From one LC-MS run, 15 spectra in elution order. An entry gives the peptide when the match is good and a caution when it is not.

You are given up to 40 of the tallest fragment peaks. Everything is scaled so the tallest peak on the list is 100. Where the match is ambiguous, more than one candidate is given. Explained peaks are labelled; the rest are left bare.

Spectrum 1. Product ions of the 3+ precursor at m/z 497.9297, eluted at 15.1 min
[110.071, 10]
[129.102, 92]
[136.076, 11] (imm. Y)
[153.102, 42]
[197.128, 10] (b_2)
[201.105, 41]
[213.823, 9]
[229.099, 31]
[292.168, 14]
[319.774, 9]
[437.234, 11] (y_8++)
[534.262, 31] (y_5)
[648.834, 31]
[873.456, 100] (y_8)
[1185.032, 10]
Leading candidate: VPMYKPNKGQSSR, highly likely

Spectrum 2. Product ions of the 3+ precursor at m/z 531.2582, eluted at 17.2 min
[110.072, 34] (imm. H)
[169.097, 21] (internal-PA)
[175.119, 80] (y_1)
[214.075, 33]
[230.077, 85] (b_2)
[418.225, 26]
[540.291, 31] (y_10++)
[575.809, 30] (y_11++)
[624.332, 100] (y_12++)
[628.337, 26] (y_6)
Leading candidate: NDDPAHASRPGAIDR, highly likely

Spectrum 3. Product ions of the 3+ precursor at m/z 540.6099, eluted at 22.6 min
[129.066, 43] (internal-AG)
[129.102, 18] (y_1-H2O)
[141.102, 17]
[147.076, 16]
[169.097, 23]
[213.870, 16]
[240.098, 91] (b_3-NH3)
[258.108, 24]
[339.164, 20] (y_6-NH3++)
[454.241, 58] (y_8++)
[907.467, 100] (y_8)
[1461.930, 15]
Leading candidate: ANAAQVSAGRLSSEMK, about even

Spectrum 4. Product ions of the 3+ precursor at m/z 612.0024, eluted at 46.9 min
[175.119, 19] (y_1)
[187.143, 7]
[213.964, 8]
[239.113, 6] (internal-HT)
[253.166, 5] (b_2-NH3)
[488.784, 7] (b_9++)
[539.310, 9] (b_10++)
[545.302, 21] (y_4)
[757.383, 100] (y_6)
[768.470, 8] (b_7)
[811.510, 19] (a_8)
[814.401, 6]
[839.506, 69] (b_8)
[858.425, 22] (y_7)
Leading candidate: IRVQLSAAHTPDQIER, highly likely

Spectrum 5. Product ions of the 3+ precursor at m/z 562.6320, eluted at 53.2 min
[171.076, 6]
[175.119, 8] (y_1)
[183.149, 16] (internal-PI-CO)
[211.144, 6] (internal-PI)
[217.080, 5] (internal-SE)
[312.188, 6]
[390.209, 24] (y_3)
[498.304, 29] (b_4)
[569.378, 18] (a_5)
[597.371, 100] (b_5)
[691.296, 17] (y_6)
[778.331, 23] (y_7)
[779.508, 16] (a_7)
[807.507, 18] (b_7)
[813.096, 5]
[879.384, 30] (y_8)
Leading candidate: RVELVPITSEGDTNR, almost certain

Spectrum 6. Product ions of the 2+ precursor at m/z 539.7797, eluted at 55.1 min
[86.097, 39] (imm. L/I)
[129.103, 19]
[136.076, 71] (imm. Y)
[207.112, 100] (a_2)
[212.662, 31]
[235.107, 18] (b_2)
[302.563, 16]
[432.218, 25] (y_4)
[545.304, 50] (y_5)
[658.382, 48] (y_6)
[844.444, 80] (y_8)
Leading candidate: AYGELLAEGR, highly likely

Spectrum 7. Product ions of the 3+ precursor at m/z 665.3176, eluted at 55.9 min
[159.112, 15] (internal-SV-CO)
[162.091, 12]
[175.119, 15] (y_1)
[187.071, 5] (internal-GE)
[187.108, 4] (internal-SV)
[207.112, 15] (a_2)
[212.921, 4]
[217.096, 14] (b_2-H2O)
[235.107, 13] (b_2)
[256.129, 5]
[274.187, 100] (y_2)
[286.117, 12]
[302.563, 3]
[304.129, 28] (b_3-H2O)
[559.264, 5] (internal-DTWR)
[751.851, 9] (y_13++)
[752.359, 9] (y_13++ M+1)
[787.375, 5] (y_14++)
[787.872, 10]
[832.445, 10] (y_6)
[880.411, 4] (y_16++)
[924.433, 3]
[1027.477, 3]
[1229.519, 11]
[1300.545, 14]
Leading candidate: FSSVAGEQGSPDTWRDVR, highly likely

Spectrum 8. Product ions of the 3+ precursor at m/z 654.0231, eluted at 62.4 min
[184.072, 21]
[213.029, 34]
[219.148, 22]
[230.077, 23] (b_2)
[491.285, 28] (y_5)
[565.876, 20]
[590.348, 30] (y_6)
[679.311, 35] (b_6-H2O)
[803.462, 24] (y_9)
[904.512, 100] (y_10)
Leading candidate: NDTTKHIFVTGGVVSSLGK, highly likely

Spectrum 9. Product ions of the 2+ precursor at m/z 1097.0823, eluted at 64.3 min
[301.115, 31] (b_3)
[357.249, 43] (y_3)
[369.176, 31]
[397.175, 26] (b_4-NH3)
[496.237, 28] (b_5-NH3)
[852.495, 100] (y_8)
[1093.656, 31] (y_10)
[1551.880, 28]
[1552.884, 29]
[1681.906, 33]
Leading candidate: QGDIVESGAGADIKPGNNLPLK, about even

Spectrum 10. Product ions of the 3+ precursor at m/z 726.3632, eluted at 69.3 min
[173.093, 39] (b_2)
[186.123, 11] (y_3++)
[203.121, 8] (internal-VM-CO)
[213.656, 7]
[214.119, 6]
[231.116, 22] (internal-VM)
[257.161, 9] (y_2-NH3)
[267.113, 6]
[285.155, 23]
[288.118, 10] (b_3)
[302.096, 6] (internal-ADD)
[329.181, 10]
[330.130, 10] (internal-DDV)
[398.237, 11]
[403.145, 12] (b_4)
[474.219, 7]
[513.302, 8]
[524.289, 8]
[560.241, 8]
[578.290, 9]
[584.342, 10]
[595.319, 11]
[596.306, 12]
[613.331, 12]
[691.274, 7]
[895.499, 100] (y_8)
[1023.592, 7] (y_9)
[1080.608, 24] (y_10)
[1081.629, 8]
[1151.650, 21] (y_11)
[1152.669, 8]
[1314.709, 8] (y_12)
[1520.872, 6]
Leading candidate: TADDVMVMYAGKPVEQAPVR, highly likely

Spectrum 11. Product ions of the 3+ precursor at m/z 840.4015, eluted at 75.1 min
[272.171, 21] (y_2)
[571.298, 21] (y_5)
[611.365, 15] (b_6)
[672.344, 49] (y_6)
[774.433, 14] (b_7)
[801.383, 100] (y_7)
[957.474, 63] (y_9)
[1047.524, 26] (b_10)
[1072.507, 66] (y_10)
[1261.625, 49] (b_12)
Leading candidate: GRNAVLYSGEVDWDGVETGNQPR, highly likely

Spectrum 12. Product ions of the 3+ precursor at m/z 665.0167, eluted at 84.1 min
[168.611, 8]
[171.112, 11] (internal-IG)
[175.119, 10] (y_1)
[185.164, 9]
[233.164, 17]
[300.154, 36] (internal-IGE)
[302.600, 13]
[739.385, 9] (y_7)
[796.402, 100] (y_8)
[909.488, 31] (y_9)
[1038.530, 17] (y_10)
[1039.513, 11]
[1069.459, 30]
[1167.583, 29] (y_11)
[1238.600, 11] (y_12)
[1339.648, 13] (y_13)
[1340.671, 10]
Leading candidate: AAIGEIVTAEELGGGELHAR, highly likely

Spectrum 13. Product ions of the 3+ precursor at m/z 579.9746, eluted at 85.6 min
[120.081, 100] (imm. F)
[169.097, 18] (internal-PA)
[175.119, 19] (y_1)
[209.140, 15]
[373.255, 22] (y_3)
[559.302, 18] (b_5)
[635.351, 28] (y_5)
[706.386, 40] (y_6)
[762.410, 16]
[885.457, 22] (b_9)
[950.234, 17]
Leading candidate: SFRPAPASAFAFDVVR, highly likely

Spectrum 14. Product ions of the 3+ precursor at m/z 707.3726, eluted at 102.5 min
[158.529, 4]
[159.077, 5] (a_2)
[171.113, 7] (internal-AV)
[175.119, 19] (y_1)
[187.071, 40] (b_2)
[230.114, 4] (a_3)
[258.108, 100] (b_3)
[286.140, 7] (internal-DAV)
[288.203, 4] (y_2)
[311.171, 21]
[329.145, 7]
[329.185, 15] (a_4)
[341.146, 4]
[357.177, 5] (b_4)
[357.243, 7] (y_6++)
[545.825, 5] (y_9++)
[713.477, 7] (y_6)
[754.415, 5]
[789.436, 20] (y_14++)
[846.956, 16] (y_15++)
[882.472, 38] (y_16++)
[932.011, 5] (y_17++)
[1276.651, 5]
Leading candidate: ADAVADATLSDVYDRVGLLR, highly likely

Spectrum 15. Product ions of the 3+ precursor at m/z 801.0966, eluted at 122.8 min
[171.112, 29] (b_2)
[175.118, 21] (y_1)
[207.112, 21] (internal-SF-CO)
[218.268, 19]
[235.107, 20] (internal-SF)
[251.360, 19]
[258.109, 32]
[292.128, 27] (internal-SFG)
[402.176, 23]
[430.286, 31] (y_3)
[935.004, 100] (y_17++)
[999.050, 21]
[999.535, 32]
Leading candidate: GLSFGAPTEGEVELATLIADRVR, about even

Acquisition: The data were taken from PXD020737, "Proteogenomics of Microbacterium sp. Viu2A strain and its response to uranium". The sample analysed here came from Microbacterium sp. Experimental condition: strain: Viu2A. enzyme=trypsin. The instrument used was Q Exactive HF.